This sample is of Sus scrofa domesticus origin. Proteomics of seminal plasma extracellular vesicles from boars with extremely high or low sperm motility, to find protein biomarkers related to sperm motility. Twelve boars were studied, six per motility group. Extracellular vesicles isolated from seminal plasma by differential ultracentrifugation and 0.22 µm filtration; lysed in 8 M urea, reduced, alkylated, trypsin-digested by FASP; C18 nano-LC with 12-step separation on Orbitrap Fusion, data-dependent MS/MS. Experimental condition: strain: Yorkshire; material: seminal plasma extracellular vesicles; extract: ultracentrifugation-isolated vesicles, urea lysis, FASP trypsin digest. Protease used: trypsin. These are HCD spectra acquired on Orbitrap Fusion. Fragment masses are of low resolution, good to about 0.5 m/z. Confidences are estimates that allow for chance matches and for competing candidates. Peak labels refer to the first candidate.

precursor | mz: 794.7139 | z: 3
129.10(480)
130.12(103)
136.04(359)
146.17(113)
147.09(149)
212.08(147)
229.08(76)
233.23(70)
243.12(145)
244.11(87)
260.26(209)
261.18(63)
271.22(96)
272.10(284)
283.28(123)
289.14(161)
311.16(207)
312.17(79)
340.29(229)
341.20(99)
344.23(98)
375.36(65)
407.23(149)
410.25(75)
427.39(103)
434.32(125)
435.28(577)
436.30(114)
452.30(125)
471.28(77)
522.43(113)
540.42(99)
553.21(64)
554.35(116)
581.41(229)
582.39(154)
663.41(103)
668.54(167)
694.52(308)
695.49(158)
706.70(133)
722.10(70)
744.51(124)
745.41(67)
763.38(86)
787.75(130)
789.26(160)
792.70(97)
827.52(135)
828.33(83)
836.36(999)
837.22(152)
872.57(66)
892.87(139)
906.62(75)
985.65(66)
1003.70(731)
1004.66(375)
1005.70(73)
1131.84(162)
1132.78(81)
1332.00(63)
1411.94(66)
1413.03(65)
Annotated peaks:
y_1	147.09
y_2	260.26
y_3	375.36
y_5	663.41
y_8	1003.70
y_9	1131.84
y_13^2	787.75
y_14^2	836.36
y_15^2	892.87
b_2	289.14
b_3	452.30
y_1-H2O	129.10
y_2-NH3	243.12
y_8-H2O	985.65
b_2-H2O	271.22
b_2-NH3	272.10
b_3-H2O	434.32
b_3-NH3	435.28
b_4-H2O	581.41
b_5-H2O	694.52
imm. Y	136.04
b_3-NH3 M+1	436.30
b_5-H2O M+1	695.49
y_9 M+1	1132.78
Best candidate: QC[Carbamidomethyl]YFIPNQSLKPNEC[Carbamidomethyl]QDLK
How sure: 0.99
Competing matches: none in contention
Elemental formula: C103H160N28O33S2
Monoisotopic mass: 2381.1144 Da
Precursor error: +2.3 ppm
Intensity explained: 57%
Cleavages seen: 11 of 18
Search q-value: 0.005
Stretches of unproven order: Q1-C2, N7-L10, P12-E14, C15-Q16